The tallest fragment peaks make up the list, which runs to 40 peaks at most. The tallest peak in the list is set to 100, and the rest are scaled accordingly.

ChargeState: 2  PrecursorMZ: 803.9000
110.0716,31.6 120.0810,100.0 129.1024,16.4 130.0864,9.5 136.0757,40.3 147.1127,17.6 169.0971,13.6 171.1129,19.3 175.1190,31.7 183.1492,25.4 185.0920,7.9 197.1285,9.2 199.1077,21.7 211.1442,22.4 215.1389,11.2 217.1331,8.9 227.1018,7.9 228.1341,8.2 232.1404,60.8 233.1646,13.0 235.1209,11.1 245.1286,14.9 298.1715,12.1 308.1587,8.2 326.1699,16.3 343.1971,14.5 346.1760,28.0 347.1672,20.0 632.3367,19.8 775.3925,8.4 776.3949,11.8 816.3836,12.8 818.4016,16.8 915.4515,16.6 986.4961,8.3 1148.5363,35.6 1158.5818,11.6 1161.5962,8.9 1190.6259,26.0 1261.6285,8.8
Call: TPFIGC[Carbamidomethyl]IADATIN[Deamidated]GR
ID confidence: very strong, 99%
PTMs: carbamidomethylation on C6 and deamidation on N13
Elemental formula: C69H111N19O23S
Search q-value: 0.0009
Precursor neutral mass: 1605.785 Da
Order taken from the database: T1-P2, G5-I7, A8-D9, A10-I12
Ions assigned:
ion	m/z
imm F	120.0810
a2	171.1129
y1	175.1190
internal-TI-H2O	197.1285
b2	199.1077
internal-TI	215.1389
internal-PF-CO	217.1331
y2	232.1404
internal-PF	245.1286
b3	346.1760
y3	347.1672
y6	632.3367
y8	818.4016
y11	1148.5363
y12	1261.6285

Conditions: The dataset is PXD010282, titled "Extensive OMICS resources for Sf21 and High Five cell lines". Species in the dataset: Spodoptera frugiperda and Trichoplusia ni. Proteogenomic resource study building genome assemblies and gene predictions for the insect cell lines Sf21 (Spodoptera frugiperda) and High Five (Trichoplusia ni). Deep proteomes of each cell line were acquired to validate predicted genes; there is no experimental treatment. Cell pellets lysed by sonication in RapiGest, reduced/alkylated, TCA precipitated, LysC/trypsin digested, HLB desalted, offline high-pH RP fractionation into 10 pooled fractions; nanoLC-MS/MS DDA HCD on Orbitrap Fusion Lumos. Experimental condition: strain: Sf21; material: cells; extract: tryptic peptides, high pH reversed-phase prefractionated; method: MaxQuant Andromeda peak list, HCD FTMS. Protease for the digest: trypsin. Charge deconvolution was applied to those fragments whose charge was readable.